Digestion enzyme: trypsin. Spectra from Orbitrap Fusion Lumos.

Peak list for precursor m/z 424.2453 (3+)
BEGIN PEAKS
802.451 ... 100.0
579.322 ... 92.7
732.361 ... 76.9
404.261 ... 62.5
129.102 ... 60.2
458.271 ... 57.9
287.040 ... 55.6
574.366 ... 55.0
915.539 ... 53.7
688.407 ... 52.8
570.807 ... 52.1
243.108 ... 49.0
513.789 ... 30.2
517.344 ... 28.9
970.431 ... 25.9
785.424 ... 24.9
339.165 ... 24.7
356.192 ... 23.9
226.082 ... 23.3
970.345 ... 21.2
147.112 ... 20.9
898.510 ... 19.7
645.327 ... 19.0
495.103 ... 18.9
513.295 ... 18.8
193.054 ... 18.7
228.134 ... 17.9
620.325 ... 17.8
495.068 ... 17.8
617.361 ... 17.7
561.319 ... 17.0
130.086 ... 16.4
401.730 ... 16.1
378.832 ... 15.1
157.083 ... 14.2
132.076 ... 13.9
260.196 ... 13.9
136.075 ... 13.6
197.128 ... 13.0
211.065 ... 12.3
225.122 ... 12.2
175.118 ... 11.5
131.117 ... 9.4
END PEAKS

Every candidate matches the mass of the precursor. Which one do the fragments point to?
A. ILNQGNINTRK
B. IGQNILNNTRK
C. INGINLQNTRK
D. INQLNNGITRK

The answer is D.

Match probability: 0.99
Fragment matches: 129.102 is y1-18, 130.086 is y1-17, 147.112 is y1, 228.134 is b2, 243.108 is internal NQ, 339.165 is b3-17, 356.192 is b3, 401.730 is y7^2, 404.261 is y3, 458.271 is y8^2, 513.295 is y9-18^2, 513.789 is y9-17^2, 517.344 is y4, 570.807 is y10-17^2, 574.366 is y5, 579.322 is y10^2, 688.407 is y6, 785.424 is y7-17, 802.451 is y7, 898.510 is y8-17, 915.539 is y8